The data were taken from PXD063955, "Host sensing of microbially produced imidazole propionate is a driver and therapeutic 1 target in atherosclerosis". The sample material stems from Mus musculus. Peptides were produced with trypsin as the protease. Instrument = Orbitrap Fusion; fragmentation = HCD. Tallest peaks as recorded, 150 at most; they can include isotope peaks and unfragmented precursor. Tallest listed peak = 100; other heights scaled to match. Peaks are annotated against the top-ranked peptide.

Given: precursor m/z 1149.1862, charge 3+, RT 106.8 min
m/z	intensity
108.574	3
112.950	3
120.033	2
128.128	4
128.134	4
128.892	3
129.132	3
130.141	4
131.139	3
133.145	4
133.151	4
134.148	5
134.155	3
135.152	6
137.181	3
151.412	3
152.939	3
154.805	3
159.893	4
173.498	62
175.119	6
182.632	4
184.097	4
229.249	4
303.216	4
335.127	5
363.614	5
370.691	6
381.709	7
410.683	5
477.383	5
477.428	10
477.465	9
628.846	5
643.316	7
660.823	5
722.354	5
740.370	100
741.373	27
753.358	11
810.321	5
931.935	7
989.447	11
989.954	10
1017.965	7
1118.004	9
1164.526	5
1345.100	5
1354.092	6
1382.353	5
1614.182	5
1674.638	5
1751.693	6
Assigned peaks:
y7 740.37
y7 13C 741.37
b15^2 989.45
b11^2 753.36
b15^2 13C 989.95
b18^2 1118.00
y6 643.32
b4^2 381.71
b14^2 931.94
b16^2 1017.97
y1 175.12
reporter ion 135.15
y7^2 370.69
b22-17^2 1345.10
y7-18 722.35
reporter ion 134.15
reporter ion 133.15
reporter ion 133.15
reporter ion 130.14
reporter ion 128.13
reporter ion 128.13
reporter ion 134.16
reporter ion 131.14
reporter ion 129.13
Putative peptide: [+304.2071]-GREDGELEEGELEDDGAEEVQDPPGGQER (prob. 0.90)
Modified residues: a TMTpro tag on the N-terminus; Formula: C133[13C]7H218N38[15N]2O61; Precursor error: +0.2 ppm; Explained intensity: 58%; Cleavages seen: 9 of 28; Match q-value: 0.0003; Protein match: Zinc finger CCCH-type containing 4 (Zc3h4, Q6ISX3); Residues: 4-32; Order not fixed by the main ion series: G1-D4, G5-E11, L12-D14, A17-E18, E19-D22, P24-E28